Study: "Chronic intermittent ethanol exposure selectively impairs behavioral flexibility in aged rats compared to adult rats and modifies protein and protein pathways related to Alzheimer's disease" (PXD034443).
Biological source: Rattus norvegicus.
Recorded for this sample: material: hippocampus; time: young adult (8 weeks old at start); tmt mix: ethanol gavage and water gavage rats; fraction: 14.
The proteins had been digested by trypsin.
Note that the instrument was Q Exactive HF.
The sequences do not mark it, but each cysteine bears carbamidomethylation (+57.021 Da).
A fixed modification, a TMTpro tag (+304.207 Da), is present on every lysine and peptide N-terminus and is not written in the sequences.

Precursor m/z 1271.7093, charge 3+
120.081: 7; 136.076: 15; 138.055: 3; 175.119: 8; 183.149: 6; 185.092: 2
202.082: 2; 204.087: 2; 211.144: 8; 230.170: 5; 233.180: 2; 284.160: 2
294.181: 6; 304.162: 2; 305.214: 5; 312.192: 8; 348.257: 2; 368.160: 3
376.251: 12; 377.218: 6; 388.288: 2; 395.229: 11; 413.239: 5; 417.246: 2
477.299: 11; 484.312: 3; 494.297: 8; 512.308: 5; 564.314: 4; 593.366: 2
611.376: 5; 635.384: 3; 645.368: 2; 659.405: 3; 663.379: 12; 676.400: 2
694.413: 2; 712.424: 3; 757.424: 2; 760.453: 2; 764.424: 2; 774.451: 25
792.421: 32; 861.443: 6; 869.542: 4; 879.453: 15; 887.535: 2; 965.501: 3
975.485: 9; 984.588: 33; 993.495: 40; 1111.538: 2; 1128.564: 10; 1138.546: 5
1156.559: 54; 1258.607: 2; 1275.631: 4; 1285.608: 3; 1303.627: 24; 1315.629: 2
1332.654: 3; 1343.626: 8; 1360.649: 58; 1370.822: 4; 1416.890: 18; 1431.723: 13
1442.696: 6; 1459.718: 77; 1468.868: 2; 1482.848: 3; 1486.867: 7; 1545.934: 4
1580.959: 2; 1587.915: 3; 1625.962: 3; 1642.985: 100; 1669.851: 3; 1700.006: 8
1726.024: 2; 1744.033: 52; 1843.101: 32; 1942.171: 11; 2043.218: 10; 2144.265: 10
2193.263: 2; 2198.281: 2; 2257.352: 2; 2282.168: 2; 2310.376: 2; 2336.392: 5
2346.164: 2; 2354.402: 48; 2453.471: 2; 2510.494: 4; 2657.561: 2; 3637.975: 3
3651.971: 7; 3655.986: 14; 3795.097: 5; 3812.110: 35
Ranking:
#1 ATWESNYFGVPLTTVVTPEKPIPIFIER 99%
Modifications: only the fixed ones | Chemical formula: C168[13C]14H280N36[15N]4O48 | Explained intensity: 85% | Bonds covered: 26 of 27 | Order taken from the database: P23-I24
Interpreted peaks:
| m/z | ion |
|---|---|
| 120.08 | imm. F |
| 136.08 | imm. Y |
| 175.12 | y1 |
| 183.15 | int(PL-CO) |
| 202.08 | int(SN) |
| 211.14 | int(PL) |
| 294.18 | int(PLT-H2O) |
| 304.16 | y2 |
| 305.21 | cleaved tag |
| 312.19 | int(PLT) |
| 348.26 | a1 |
| 368.16 | int(YFG) |
| 376.25 | b1 |
| 413.24 | int(PLTT) |
| 417.25 | y3 |
| 477.30 | b2 |
| 512.31 | int(PLTTV) |
| 564.31 | y4 |
| 611.38 | int(PLTTVV) |
| 635.38 | a3 |
| 645.37 | b3-H2O |
| 659.41 | int(PEK) |
| 663.38 | b3 |
| 757.42 | y6-NH3 |
| 760.45 | int(TPEK) |
| 764.42 | a4 |
| 774.45 | y6 |
| 792.42 | b4 |
| 861.44 | b5-H2O |
| 869.54 | int(PEKPI) |
| 879.45 | b5 |
| 887.54 | y7 |
| 965.50 | a6 |
| 975.49 | b6-H2O |
| 984.59 | y8 |
| 993.50 | b6 |
| 1128.56 | a7 |
| 1138.55 | b7-H2O |
| 1156.56 | b7 |
| 1275.63 | a8 |
| 1285.61 | b8-H2O |
| 1303.63 | b8 |
| 1332.65 | a9 |
| 1343.63 | b9-NH3 |
| 1360.65 | b9 |
| 1416.89 | y9 |
| 1431.72 | a10 |
| 1442.70 | b10-NH3 |
| 1459.72 | b10 |
| 1545.93 | y10 |
| 1625.96 | y11-NH3 |
| 1642.99 | y11 |
| 1669.85 | b12 |
| 1726.02 | y12-H2O |
| 1744.03 | y12 |
| 1843.10 | y13 |
| 1942.17 | y14 |
| 2043.22 | y15 |
| 2144.27 | y16 |
| 2257.35 | y17 |
| 2336.39 | y18-H2O |
| 2354.40 | y18 |
| 2453.47 | y19 |
| 2510.49 | y20 |
| 2657.56 | y21 |